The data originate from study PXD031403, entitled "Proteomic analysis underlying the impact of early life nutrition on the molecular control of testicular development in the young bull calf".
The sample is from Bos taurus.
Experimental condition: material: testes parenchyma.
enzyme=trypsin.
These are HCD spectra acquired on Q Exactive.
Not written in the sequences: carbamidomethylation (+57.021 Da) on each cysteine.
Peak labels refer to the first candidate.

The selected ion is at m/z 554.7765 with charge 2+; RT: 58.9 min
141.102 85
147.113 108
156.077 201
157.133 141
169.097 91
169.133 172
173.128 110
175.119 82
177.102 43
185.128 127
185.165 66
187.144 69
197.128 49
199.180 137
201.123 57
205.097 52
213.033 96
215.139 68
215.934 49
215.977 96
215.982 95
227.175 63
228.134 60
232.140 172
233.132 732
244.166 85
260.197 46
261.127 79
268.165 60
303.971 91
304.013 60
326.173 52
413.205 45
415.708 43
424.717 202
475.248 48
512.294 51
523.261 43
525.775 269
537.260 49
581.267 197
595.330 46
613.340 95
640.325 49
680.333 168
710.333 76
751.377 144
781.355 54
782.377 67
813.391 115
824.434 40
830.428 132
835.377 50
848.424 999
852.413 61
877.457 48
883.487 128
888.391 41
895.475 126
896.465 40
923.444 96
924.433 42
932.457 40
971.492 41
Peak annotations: 141.10 = int PA-CO, 169.10 = int PA, 175.12 = y1, 197.13 = b2-CH4SO, 232.14 = y2, 233.13 = a2, 261.13 = b2, 268.17 = int PAV, 415.71 = y8-H2O^2, 424.72 = y8^2, 581.27 = y5, 680.33 = y6, 751.38 = y7, 848.42 = y8
Putative peptide: M[Oxidation]LPAVSFDGR
How sure: near certain
PTMs: oxidation on M1
Chemical formula: C48H77N13O15S
Error: +0.2 ppm
Explained intensity: 43%
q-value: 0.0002
Protein's organism: Bos taurus
Order not shown by the fragments: M1-L2, S6-D8